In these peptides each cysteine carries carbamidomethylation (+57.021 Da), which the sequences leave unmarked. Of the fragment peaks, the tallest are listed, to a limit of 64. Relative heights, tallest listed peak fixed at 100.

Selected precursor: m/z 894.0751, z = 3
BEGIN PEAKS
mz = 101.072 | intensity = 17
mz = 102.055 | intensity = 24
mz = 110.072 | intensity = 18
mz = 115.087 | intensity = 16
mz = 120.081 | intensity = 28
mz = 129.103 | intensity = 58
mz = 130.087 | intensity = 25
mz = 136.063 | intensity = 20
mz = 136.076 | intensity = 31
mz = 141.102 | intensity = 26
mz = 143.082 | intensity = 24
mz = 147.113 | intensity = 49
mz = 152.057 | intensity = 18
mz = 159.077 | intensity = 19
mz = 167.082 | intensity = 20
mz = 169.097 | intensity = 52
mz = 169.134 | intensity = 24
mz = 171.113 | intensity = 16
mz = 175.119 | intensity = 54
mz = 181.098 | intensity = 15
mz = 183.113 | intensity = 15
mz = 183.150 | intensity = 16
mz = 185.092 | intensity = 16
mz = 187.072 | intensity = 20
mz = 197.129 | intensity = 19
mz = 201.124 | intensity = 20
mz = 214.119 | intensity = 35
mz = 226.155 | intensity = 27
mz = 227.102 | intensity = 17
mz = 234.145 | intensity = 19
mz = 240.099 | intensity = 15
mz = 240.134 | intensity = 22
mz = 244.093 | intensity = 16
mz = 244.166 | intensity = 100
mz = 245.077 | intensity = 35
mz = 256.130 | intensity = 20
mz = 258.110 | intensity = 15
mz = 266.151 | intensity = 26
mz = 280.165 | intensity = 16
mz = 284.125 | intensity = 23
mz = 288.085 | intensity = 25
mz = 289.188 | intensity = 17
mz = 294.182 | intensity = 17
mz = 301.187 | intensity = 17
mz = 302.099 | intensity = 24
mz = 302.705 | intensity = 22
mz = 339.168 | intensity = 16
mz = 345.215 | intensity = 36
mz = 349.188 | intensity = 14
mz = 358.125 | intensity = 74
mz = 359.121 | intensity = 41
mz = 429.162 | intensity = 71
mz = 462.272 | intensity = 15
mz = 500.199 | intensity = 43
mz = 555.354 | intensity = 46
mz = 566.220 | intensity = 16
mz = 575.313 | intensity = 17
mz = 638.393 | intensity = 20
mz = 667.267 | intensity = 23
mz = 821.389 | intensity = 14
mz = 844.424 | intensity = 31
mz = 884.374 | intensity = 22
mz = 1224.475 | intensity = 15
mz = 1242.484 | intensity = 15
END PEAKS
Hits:
  QPQNDTAEAGDDLIIS[+79.9663]PVT[+79.9663]PLTPK, probability 0.90
Theoretical neutral mass: 2679.2082 Da
Precursor mass error: -1.8 ppm
Bond coverage: 6 of 23
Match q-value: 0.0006
Source protein: Uncharacterized protein (NCU07192, Q1K5V2)
Residues: 194-217
Taxon: Neurospora crassa
Peaks accounted for: 244.166 is y2, 129.103 is y1-H2O, 147.113 is y1, 555.354 is y5, 359.121 is int AGDD, 345.215 is y3, 226.155 is y2-H2O, 288.085 is int GDD, 130.087 is y1-NH3, 102.055 is imm(E), 667.267 is b6-NH3, 884.374 is b8, 638.393 is y6-H3PO4, 101.072 is a1, 244.093 is int AGD, 566.220 is b5-NH3, 1242.484 is b12, 1224.475 is b12-H2O, 258.110 is int EAG, 240.099 is int EAG-H2O

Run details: Source organism: Neurospora crassa. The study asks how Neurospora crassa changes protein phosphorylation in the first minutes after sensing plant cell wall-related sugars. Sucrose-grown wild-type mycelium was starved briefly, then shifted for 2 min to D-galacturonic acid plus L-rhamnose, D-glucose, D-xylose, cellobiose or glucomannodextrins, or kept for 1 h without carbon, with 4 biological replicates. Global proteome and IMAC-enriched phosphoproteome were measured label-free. The sample: strain: FGSC 2489; genotype: wild type; medium: Vogel's salts, pre-grown on 2% sucrose; treatment: glucomannodextrins; dose: 2 mM; time: 2 minute; extract: IMAC phosphopeptide enrichment. Digestion of the proteins employed trypsin. Instrument = Q Exactive.